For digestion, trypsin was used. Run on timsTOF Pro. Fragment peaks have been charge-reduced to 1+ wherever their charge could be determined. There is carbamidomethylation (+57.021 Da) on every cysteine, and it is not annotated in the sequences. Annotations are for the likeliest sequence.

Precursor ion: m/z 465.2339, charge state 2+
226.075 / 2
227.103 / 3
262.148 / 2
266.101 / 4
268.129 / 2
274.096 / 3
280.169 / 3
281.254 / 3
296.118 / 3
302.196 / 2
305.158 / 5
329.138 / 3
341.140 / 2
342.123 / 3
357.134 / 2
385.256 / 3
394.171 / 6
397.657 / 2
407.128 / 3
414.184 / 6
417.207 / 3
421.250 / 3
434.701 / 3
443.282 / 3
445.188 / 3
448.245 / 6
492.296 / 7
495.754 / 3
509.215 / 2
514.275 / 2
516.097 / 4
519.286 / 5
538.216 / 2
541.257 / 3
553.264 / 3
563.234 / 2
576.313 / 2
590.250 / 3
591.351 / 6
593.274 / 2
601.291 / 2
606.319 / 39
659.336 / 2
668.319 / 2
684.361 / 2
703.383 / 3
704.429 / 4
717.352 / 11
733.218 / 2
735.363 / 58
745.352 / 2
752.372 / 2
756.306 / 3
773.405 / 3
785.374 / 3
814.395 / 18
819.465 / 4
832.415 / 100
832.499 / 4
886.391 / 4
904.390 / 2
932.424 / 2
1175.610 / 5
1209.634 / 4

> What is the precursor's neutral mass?
A neutral mass of 928.453 Da follows from (m/z − 1.00728) × 2.

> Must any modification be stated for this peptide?
No.

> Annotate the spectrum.
227.103 internal PE
262.148 y2+
448.245 y4+
519.286 y5+
606.319 y6+
668.319 b7+
717.352 y7-H2O+
735.363 y7+
814.395 y8-H2O+
832.415 y8+

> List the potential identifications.
PPESASVSR (0.99)